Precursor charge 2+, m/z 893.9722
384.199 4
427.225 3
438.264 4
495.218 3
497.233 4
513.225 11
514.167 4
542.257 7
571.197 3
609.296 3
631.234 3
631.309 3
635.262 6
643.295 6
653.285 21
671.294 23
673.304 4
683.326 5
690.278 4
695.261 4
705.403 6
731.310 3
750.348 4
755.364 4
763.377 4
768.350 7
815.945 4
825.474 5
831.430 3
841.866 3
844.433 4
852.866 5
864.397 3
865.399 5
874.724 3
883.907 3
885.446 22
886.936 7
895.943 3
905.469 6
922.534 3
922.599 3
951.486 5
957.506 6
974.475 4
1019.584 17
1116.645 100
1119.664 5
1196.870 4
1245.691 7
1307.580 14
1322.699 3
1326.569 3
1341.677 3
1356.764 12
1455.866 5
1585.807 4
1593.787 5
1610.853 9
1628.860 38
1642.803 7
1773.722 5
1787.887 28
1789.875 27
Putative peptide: SAPAGASEPPPPGGVGLGIR (0.90)
Share of listed intensity explained: 51%; Protein: Ankyrin repeat and KH domain-containing protein 1 (ANKHD1, Q8IWZ3); Protein positions: 23-42; Organism: Homo sapiens; Precursor neutral mass: 1785.930 Da; Residues the ladder does not order: S1-A2, P3-S7, P12-R20
Ion assignments: int(PAGASE) at 513.225, b7 at 542.257, b8-H2O at 653.285, b8 at 671.294, b9-H2O at 750.348, b9 at 768.350, y9 at 825.474, b10 at 865.399, parent-NH3^2+ at 885.446, y10 at 922.534, y11 at 1019.584, y12 at 1116.645, y13 at 1245.691, y18-H2O at 1610.853, y18 at 1628.860

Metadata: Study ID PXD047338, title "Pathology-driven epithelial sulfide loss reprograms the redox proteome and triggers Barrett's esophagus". Taxon: Homo sapiens. Recorded for this sample: material: esophageal biopsy. Proteins were digested with trypsin. MS used: timsTOF Pro 2.